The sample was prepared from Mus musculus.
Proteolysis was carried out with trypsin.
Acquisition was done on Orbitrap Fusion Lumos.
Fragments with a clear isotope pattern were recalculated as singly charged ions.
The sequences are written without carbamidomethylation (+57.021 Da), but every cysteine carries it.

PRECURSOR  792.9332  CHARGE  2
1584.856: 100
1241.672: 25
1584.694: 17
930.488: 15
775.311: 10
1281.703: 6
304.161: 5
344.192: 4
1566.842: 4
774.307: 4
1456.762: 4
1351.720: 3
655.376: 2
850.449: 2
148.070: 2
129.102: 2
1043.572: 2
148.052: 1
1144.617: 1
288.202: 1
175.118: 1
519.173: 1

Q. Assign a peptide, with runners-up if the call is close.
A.
* KSQPTLPISTIDER (0.99)

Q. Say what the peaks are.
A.
m/z 1584.856: precursor
m/z 1241.672: y11
m/z 930.488: y8
m/z 1281.703: b12
m/z 304.161: y2
m/z 344.192: b3
m/z 1456.762: y13
m/z 1351.720: y12-H2O
m/z 655.376: b6
m/z 1043.572: y9
m/z 1144.617: y10
m/z 175.118: y1

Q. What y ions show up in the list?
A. y1, y2, y8, y9, y10, y11 and y13.

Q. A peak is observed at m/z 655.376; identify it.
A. m/z 655.376 represents b6, namely the first 6 residues (KSQPTL), charge 1+.